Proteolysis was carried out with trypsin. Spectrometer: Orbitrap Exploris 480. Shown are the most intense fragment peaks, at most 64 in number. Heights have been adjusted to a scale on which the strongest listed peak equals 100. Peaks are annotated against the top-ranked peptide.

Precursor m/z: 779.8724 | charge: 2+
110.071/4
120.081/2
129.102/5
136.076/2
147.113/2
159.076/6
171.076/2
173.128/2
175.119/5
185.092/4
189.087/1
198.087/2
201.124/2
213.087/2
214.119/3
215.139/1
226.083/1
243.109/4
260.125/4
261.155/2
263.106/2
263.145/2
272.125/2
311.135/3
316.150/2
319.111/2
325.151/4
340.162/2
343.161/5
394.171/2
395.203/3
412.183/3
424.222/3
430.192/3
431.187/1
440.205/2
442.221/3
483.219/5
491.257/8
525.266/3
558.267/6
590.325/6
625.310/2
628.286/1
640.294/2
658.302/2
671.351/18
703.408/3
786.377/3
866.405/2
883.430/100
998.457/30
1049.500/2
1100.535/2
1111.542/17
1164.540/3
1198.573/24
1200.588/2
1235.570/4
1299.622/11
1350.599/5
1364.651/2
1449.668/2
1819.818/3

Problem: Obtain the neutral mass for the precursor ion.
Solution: 1557.730 Da, the result of (m/z minus 1.00728) times 2.

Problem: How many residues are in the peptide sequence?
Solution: A total of 14 residues.

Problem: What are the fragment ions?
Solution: {"y7": 883.43, "y8": 998.46, "y10": 1198.57, "y5": 671.35, "y9": 1111.54, "y11": 1299.62, "y4": 558.27, "b2": 159.08, "y1": 175.12, "b4-18": 343.16, "internal DP-28": 185.09, "b3": 260.13, "y6": 786.38, "b11": 1164.54, "y3": 395.20, "y7^2": 442.22, "b5-18": 430.19, "immonium Y": 136.08, "b7-18": 658.30, "internal DP": 213.09, "internal SL": 201.12, "internal SLD": 316.15, "internal TS-18": 171.08, "y7-17": 866.41, "internal SL-28": 173.13, "internal TS": 189.09}

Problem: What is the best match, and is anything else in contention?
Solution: TGTTSLDPDIYGYR
Conf.: firm

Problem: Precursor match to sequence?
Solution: Expected m/z 779.8728; deviation -0.5 ppm.